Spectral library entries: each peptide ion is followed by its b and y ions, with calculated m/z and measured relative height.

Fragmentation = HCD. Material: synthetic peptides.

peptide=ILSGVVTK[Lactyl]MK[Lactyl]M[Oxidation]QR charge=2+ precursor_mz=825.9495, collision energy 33
175.1190/39 (y(1))
227.1754/74 (b(2))
303.1775/10 (y(2))
314.2074/15 (b(3))
450.2129/17 (y(3))
470.2973/16 (b(5))
650.3290/23 (y(4))
781.3695/49 (y(5))
981.4856/51 (y(6))
1082.5333/100 (y(7))
1181.6017/82 (y(8))
1337.6915/17 (y(10))

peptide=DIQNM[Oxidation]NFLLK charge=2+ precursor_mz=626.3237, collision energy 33
147.1128/100 (y(1))
229.1183/43 (b(2))
260.1969/80 (y(2))
357.1768/4 (b(3))
373.2809/17 (y(3))
512.2682/4 (y(8)++)
520.3494/12 (y(4))
634.3923/22 (y(5))
781.4277/17 (y(6))
879.3665/4 (b(7))
895.4706/39 (y(7))
1023.5292/24 (y(8))

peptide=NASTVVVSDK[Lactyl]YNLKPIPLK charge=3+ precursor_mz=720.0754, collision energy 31
147.1128/49 (y(1))
186.0873/100 (b(2))
260.1969/18 (y(2))
273.1194/10 (b(3))
357.2496/67 (y(3))
374.1670/8 (b(4))
470.3337/2 (y(4))
473.2354/11 (b(5))
537.2773/8 (b(10)++)
567.3865/38 (y(5))
643.3976/1 (y(10)++)
671.3723/3 (b(7))
675.8304/3 (b(12)++)
695.4814/10 (y(6))
700.9110/23 (y(11)++)
744.4271/56 (y(12)++)
793.9612/44 (y(13)++)
796.4199/6 (b(14)++)
808.5655/4 (y(7))
843.4955/3 (y(14)++)
893.0297/15 (y(15)++)
922.6084/18 (y(8))
943.5535/2 (y(16)++)
987.0695/4 (y(17)++)
1085.6718/21 (y(9))
1285.7878/4 (y(10))
1400.8148/3 (y(11))
1487.8468/24 (y(12))
1586.9152/11 (y(13))
1685.9836/6 (y(14))

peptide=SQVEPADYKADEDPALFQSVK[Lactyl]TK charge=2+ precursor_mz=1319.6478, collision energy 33
147.1128/18 (y(1))
216.0979/100 (b(2))
248.1605/11 (y(2))
315.1663/34 (b(3))
448.2766/66 (y(3))
612.2988/11 (b(6))
634.3770/21 (y(5))
762.4356/18 (y(6))
890.3890/15 (b(8))
909.5040/31 (y(7))
1098.0470/13 (y(19)++)
1190.6780/65 (y(10))
1448.6176/15 (b(13))

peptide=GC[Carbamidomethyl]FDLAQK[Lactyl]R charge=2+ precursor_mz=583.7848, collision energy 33
175.1190/44 (y(1))
344.2110/3 (y(5)++)
375.2350/15 (y(2))
480.1548/8 (b(4))
503.2936/34 (y(3))
574.3307/100 (y(4))
687.4148/73 (y(5))
802.4418/80 (y(6))
949.5101/94 (y(7))

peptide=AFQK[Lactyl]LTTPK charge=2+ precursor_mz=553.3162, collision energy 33
147.1128/28 (y(1))
219.1128/27 (b(2))
244.1656/100 (y(2))
345.2133/44 (y(3))
347.1714/13 (b(3))
380.2342/3 (y(6)++)
444.2635/15 (y(7)++)
446.2609/29 (y(4))
517.7977/6 (y(8)++)
547.2875/19 (b(4))
559.3450/54 (y(5))
759.4611/90 (y(6))
887.5197/77 (y(7))
1034.5880/2 (y(8))

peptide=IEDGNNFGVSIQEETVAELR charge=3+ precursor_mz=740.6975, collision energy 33
175.1190/32 (y(1))
243.1339/27 (b(2))
288.2030/50 (y(2))
294.1792/5 (y(5)++)
417.2456/23 (y(3))
488.2827/79 (y(4))
529.2253/7 (b(5))
587.3511/39 (y(5))
643.2682/9 (b(6))
688.3988/64 (y(6))
790.3366/14 (b(7))
817.4414/67 (y(7))
847.3581/8 (b(8))
946.4840/100 (y(8))
1033.4585/6 (b(10))
1074.5426/75 (y(9))
1187.6266/13 (y(10))
1274.6587/31 (y(11))

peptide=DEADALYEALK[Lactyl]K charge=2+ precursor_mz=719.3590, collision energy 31
147.1128/34 (y(1))
245.0768/100 (b(2))
316.1139/26 (b(3))
347.2289/39 (y(2))
412.2316/6 (y(6)++)
431.1409/21 (b(4))
460.3130/16 (y(3))
468.7737/1 (y(7)++)
502.1780/24 (b(5))
504.2922/1 (y(8)++)
531.3501/31 (y(4))
597.3243/1 (y(10)++)
615.2620/9 (b(6))
646.3063/4 (b(11)++)
660.3926/28 (y(5))
823.4560/55 (y(6))
907.3680/1 (b(8))
936.5400/26 (y(7))
1007.5771/19 (y(8))
1122.6041/22 (y(9))
1193.6412/13 (y(10))

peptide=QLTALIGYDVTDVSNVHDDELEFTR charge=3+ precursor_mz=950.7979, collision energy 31
175.1190/41 (y(1))
242.1499/56 (b(2))
276.1666/24 (y(2))
343.1976/29 (b(3))
414.2347/65 (b(4))
423.2350/33 (y(3))
527.3188/30 (b(5))
552.2776/24 (y(4))
640.4028/4 (b(6))
665.3617/35 (y(5))
687.8179/20 (y(11)++)
697.4243/5 (b(7))
731.3339/17 (y(12)++)
780.8681/21 (y(13)++)
794.4043/21 (y(6))
860.4876/9 (b(8))
888.9054/22 (y(15)++)
909.4312/25 (y(7))
938.4396/6 (y(16)++)
971.4813/6 (b(18)++)
995.9531/20 (y(17)++)
1024.4581/64 (y(8))
1074.5830/6 (b(10))
1077.4847/6 (y(18)++)
1093.5160/5 (b(20)++)
1105.9955/51 (y(19)++)
1161.5171/59 (y(9))
1162.5375/100 (y(20)++)
1175.6306/3 (b(11))
1260.5854/27 (y(10))
1338.6375/1 (b(24)++)
1374.6284/18 (y(11))
1461.6605/82 (y(12))
1560.7289/5 (y(13))
1675.7559/6 (y(14))
1776.8035/19 (y(15))

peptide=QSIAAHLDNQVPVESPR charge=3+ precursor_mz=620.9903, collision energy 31
175.1190/36 (y(1))
216.0979/23 (b(2))
272.1717/15 (y(2))
329.1819/7 (b(3))
342.6874/12 (y(6)++)
359.2037/4 (y(3))
392.2216/3 (y(7)++)
400.2191/2 (b(4))
475.7382/2 (b(9)++)
488.2463/12 (y(4))
539.7675/8 (b(10)++)
587.3148/8 (y(5))
589.3016/11 (b(11)++)
608.3151/1 (b(6))
684.3675/100 (y(6))
731.3759/11 (y(13)++)
783.4359/6 (y(7))
823.4365/1 (y(15)++)
836.4261/2 (b(8))
866.9525/2 (y(16)++)
950.4690/4 (b(9))
1025.5375/1 (y(9))
1078.5276/1 (b(10))
1140.5643/1 (y(10))
1253.6484/1 (y(11))

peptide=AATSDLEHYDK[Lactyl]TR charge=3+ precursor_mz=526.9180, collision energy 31
143.0815/71 (b(2))
175.1190/13 (y(1))
244.1292/11 (b(3))
276.1666/7 (y(2))
331.1612/2 (b(4))
377.6901/3 (y(5)++)
413.1905/1 (b(8)++)
446.1881/1 (b(5))
446.2196/49 (y(6)++)
476.2827/22 (y(3))
510.7409/12 (y(7)++)
559.2722/1 (b(6))
567.2829/31 (y(8)++)
591.3097/32 (y(4))
624.7964/47 (y(9)++)
668.3124/68 (y(10)++)
688.3148/3 (b(7))
702.8175/1 (b(12)++)
718.8362/100 (y(11)++)
754.3730/78 (y(5))
891.4319/40 (y(6))
1020.4745/17 (y(7))
1133.5586/3 (y(8))
1248.5854/3 (y(9))
1335.6176/1 (y(10))

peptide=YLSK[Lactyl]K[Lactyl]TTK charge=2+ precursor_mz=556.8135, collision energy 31
147.1128/19 (y(1))
248.1605/4 (y(2))
277.1547/18 (b(2))
349.2082/8 (y(3))
364.1867/4 (b(3))
375.2238/1 (y(5)++)
418.7398/3 (y(6)++)
433.2369/1 (b(6)++)
475.2819/3 (y(7)++)
549.3243/10 (y(4))
564.3028/1 (b(4))
749.4404/11 (y(5))
764.4189/1 (b(5))
836.4724/100 (y(6))
865.4666/1 (b(6))
949.5565/15 (y(7))

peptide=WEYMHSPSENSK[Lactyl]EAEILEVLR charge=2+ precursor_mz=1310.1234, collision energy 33
175.1190/80 (y(1))
316.1292/98 (b(2))
387.2714/53 (y(3))
479.1925/100 (b(3))
629.3981/40 (y(5))
742.4822/46 (y(6))
747.2919/58 (b(5))
834.3239/90 (b(6))
1071.6045/38 (y(9))
1785.9229/87 (y(15))